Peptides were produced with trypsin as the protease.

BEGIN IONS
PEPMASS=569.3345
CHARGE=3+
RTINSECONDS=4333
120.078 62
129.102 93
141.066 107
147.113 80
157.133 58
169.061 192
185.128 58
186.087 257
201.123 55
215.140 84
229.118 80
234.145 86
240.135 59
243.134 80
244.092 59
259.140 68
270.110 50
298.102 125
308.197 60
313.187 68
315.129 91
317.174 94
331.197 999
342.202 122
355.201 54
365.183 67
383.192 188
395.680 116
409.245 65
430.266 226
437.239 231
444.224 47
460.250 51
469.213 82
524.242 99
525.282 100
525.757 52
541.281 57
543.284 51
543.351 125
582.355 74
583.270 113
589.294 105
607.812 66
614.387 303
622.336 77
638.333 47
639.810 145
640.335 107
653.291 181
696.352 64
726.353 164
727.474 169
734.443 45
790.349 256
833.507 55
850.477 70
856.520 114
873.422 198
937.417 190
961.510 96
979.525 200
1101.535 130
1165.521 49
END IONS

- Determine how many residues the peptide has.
  Residues: 15.

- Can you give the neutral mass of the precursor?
  That works out to 1704.982 Da: (m/z − 1.00728) × 3.

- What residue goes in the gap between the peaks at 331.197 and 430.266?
  The observed gap, 99.069, agrees with the residue mass of valine (V), 99.068.

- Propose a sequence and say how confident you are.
  1. EKWVPPLELAIVPSK | 99%

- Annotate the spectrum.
  129.102 = y(1)-H2O, 147.113 = y(1), 234.145 = y(2), 240.135 = b(2)-H2O, 308.197 = int PPL, 313.187 = y(3)-H2O, 331.197 = y(3), 430.266 = y(4), 437.239 = int PPLE, 444.224 = b(3), 525.282 = b(4)-H2O, 543.351 = y(5), 582.355 = y(11)++, 614.387 = y(6), 622.336 = b(5)-H2O, 727.474 = y(7), 850.477 = b(7), 856.520 = y(8), 961.510 = b(8)-H2O, 979.525 = b(8)
Further peaks fit a co-eluting peptide: ANELLDIFHETM(ox)TR, 3+, precursor 569.28. Ions: 186.087 = b(2), 315.129 = b(3), 653.291 = y(5), 790.349 = y(6), 937.417 = y(7)